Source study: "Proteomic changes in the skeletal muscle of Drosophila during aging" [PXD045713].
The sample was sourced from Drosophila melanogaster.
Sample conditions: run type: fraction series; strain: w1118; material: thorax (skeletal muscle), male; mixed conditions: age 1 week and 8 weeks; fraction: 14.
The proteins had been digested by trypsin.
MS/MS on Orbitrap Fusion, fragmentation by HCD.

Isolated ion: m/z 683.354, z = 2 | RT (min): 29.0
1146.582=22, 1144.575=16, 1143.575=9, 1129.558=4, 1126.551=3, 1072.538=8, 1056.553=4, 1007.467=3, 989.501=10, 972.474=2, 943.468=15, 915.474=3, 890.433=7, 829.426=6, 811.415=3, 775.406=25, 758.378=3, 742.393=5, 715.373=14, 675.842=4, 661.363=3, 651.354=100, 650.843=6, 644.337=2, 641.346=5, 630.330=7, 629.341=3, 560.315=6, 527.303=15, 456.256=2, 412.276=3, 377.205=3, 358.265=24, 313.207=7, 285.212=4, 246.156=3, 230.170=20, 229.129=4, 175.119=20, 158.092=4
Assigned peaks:
| m/z | ion |
|---|---|
| 175.119 | y1 +R |
| 246.156 | y2 +A |
| 560.315 | y5 +SNI |
| 661.363 | y6 +T |
| 775.406 | y7 +N |
| 890.433 | y8 +D |
| 989.501 | y9 +V |
| 377.205 | b1 +(+229.16)-M(+15.99) |
| 1007.467 | b7 |
| 158.092 | y1-NH3 |
| 229.129 | y2-NH3 |
| 456.256 | y4-NH3 |
| 644.337 | y6-NH3 |
| 758.378 | y7-NH3 |
| 972.474 | y9-NH3 |
| 412.276 | b2-CH4SO |
| 527.303 | b3-CH4SO |
| 641.346 | b4-CH4SO |
| 742.393 | b5-CH4SO |
| 829.426 | b6-CH4SO |
| 943.468 | b7-CH4SO |
| 1056.553 | b8-CH4SO |
| 651.354 | precursor-CH4SO^2+ |
| 230.170 | cleaved tag |
Proposed peptide: (+229.16)-M(+15.99)VDNTSNIAR
Certainty: confident, 99%
Formula: C52[13C]4H97N16[15N]O20S; Calculated mass: 1364.6921 Da; Explained intensity: 67%; Bonds covered: 8 of 9; Source protein: Vinculin (Vinc, O46037); Residues: 635-644; Protein's organism: Drosophila melanogaster